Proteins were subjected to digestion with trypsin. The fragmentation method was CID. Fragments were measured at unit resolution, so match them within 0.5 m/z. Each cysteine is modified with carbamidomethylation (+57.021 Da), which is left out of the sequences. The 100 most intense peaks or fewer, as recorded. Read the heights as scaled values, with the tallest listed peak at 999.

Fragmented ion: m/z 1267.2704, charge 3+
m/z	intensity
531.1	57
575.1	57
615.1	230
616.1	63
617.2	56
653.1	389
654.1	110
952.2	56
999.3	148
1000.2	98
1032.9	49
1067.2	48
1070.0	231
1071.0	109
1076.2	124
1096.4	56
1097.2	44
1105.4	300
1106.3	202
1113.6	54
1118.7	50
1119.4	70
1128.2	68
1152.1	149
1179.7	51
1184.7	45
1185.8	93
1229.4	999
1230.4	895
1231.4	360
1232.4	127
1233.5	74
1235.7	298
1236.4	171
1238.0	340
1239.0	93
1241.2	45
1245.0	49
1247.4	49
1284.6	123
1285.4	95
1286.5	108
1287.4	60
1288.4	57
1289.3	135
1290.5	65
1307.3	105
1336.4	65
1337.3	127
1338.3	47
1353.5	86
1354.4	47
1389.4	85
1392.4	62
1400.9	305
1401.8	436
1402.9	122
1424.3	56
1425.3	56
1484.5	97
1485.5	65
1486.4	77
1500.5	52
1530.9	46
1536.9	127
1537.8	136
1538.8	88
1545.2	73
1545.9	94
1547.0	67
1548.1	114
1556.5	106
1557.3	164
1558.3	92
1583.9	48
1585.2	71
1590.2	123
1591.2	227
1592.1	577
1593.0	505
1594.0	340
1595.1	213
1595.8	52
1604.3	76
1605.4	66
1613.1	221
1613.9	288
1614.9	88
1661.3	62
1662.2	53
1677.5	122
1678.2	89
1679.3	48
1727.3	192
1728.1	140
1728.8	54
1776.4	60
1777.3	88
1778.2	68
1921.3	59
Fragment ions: y5 575.1 | y24²⁺ 1353.5 | y25²⁺ +A 1389.4 | b21²⁺ 1070.0 | b22²⁺ +A 1105.4 | b27²⁺ 1400.9 | b29²⁺ +PT 1500.5 | b33²⁺ 1727.3 | b16-H2O 1537.8 | b31-H2O²⁺ 1604.3 | b30-H2O²⁺ or b30-NH3²⁺ 1548.1 | b34²⁺ or y34-H2O²⁺ 1777.3 | b16-H2O iso1 1538.8
Shortlist:
- DLPN(+0.98)GGLANVAATVM(+15.99)NLHGFEAPSDYEPTLIEVVDN [0.60]
- DLPNGGLAN(+0.98)VAATVM(+15.99)NLHGFEAPSDYEPTLIEVVDN [0.10]
Precursor neutral mass: 3798.789 Da